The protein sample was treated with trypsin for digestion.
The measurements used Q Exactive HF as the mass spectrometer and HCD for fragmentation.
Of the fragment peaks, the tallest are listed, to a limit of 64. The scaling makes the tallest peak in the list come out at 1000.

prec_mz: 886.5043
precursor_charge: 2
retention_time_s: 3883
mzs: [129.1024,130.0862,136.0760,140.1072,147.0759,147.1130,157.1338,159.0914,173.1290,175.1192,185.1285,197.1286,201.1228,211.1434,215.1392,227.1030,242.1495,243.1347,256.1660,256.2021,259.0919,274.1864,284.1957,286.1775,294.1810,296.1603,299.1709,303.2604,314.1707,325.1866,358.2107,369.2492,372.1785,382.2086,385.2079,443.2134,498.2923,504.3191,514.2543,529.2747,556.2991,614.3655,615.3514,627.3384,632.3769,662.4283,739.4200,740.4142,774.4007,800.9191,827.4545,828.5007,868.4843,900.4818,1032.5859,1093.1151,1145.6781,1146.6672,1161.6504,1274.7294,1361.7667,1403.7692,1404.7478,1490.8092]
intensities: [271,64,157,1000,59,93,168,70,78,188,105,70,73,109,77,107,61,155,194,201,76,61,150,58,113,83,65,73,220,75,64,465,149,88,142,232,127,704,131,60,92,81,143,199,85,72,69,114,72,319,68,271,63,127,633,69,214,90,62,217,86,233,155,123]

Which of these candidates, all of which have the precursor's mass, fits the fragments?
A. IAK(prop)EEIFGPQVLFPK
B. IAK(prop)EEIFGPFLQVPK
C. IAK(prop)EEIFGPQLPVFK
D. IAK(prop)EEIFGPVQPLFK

D, that is, IAK(prop)EEIFGPVQPLFK. Matched b and y ions by option: 12 for A, 11 for B, 12 for C and 14 for D.

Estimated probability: 90%
Ions assigned:
504.3191,y4
1032.5859,y9
369.2492,b3
129.1024,y1-H2O
828.5007,y7
1403.7692,y12
443.2134,internal K(prop)EE
1274.7294,y11
1145.6781,y10
627.3384,b5
157.1338,a2
372.1785,internal EEI
615.3514,y5-NH3
385.2079,internal AK(prop)E
514.2543,internal AK(prop)EE
498.2923,b4
740.4142,b6
294.1810,y2
185.1285,b2
147.1130,y1
556.2991,internal K(prop)EEI
382.2086,internal GPVQ
632.3769,y5
325.1866,internal PVQ
358.2107,internal PLF
130.0862,y1-NH3
868.4843,y8-NH3